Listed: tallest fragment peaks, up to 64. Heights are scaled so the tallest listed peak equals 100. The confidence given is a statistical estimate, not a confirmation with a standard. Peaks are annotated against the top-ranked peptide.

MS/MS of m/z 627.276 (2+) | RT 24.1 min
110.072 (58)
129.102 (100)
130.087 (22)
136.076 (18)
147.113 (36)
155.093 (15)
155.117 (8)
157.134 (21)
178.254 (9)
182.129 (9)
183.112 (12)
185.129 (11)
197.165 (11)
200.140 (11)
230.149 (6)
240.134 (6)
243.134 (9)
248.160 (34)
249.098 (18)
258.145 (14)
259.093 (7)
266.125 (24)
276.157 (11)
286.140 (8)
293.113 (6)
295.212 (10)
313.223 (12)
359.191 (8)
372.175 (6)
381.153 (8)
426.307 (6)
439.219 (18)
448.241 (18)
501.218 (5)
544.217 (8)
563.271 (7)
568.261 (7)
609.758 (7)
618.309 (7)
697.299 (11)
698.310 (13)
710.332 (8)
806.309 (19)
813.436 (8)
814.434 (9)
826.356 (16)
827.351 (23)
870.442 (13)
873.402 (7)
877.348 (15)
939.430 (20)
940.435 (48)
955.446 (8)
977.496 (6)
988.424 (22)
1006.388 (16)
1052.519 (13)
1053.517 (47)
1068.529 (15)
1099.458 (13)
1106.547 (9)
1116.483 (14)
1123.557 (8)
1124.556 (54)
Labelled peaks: 110.072 = H immonium, 129.102 = y(1)-H2O, 130.087 = y(1)-NH3, 136.076 = Y immonium, 147.113 = y(1), 230.149 = y(2)-H2O, 248.160 = y(2), 249.098 = b(2)-NH3, 266.125 = b(2), 359.191 = y(3)-H2O, 381.153 = b(3), 448.241 = y(4), 544.217 = b(4), 563.271 = y(5), 710.332 = y(6), 806.309 = b(6), 873.402 = y(7), 877.348 = b(7), 988.424 = y(8), 1006.388 = b(8), 1099.458 = y(9)-NH3, 1116.483 = y(9)
Candidates:
#1 HQDYFDAETK, 99%
Mods: none | Chemical formula: C55H76N14O20 | Monoisotopic mass: 1252.5360 Da | Precursor neutral mass: 1252.537 Da | Order not fixed by the main ion series: none
Likely co-fragmented peptide: KAILEEEYEK/2 at m/z 626.33, with 200.140 = b(2), 276.157 = y(2), 313.223 = b(3), 426.307 = b(4), 439.219 = y(3), 568.261 = y(4), 697.299 = y(5), 813.436 = b(7), 939.430 = y(7), 1052.519 = y(8), 1123.557 = y(9)

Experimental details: This sample is of Moorella thermoacetica ATCC 39073 origin. Recorded for this sample: strain: ATCC 39073. The sample was digested using trypsin. The mass spectrometer used was Orbitrap Fusion Lumos, with HCD as the fragmentation method.